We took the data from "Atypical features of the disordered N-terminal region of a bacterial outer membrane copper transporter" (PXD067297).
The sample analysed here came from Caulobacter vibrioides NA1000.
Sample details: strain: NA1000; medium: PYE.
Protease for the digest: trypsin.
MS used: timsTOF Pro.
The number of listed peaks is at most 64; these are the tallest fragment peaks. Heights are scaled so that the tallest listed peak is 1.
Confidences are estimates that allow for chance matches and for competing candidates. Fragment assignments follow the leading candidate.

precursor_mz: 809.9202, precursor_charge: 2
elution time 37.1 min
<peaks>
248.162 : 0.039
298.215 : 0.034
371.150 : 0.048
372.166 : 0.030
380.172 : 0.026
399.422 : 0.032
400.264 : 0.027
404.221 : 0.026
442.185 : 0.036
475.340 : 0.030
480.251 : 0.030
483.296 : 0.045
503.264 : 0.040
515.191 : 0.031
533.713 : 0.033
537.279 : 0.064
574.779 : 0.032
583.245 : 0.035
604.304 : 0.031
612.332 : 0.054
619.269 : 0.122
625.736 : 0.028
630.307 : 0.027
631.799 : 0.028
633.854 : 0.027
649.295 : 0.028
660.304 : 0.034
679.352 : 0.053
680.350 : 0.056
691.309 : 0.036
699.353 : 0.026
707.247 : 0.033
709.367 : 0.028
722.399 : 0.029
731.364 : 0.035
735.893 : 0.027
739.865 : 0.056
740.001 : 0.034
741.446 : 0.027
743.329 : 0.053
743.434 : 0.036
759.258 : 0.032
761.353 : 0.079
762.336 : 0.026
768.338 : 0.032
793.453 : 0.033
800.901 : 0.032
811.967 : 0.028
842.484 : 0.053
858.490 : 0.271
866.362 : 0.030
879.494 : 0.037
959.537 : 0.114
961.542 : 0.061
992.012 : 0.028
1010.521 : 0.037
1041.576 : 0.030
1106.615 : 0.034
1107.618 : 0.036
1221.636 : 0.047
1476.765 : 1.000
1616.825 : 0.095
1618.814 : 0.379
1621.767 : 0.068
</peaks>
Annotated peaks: y2 = 248.162; b7 = 660.304; b8-H2O = 743.329; y7-H2O = 743.434; b8 = 761.353; p-H2O^2 = 800.901; y8 = 858.490; y9 = 959.537; y10 = 1106.615; y10 M+1 = 1107.618; y11 = 1221.636; y14 = 1476.765
Putative IDs:
1. AAPASDFTPSAEIIKT	0.90
Modifications: none | Formula: C72H115N17O25 | Explained intensity: 43% | Bonds covered: 6 of 15 | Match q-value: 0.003 | From protein: Aminopeptidase (CCNA_02933, A0A0H3CBT6) | Position in protein: 43-58 | Taxon: Caulobacter vibrioides | Cleavage: one end was not made by the enzyme